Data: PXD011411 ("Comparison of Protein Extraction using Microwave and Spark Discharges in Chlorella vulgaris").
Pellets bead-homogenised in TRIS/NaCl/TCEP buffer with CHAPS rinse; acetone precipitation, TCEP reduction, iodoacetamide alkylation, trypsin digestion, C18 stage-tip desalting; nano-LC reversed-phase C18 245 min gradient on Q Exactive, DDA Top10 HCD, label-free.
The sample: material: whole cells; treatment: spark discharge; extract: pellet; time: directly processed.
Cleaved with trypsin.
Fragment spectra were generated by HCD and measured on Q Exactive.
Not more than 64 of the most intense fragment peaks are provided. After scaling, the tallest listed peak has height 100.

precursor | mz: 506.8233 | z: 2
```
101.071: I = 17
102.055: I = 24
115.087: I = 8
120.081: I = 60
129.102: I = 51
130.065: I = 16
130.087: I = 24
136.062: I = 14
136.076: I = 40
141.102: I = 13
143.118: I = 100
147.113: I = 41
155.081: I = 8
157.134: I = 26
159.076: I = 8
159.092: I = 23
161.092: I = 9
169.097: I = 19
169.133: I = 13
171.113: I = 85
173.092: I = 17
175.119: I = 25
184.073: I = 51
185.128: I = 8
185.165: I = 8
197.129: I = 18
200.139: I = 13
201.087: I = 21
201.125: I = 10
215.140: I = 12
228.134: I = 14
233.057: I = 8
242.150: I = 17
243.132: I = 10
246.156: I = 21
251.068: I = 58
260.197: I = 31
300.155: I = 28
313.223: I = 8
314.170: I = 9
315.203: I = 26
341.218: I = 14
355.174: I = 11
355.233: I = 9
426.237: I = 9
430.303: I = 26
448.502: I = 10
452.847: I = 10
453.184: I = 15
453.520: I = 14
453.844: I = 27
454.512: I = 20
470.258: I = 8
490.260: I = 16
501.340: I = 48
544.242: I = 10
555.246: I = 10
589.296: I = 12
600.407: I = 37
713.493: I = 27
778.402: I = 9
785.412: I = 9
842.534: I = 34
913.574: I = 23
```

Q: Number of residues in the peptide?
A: 10 residues.

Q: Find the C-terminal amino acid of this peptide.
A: Lysine, K.

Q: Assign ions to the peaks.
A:
147.113,y(1)
260.197,y(2)
430.303,y(4)
501.340,y(5)
600.407,y(6)
713.493,y(7)
842.534,y(8)
913.574,y(9)
171.113,b(2)
300.155,b(3)
129.102,y(1)-H2O
130.087,y(1)-NH3
143.118,a(2)
228.134,int VAG
242.150,int AGI
314.170,int AEL
341.218,int LVAG
355.233,int AGIL
102.055,imm E

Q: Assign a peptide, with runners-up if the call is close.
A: VAELVAGILK
Confidence: firm, 99%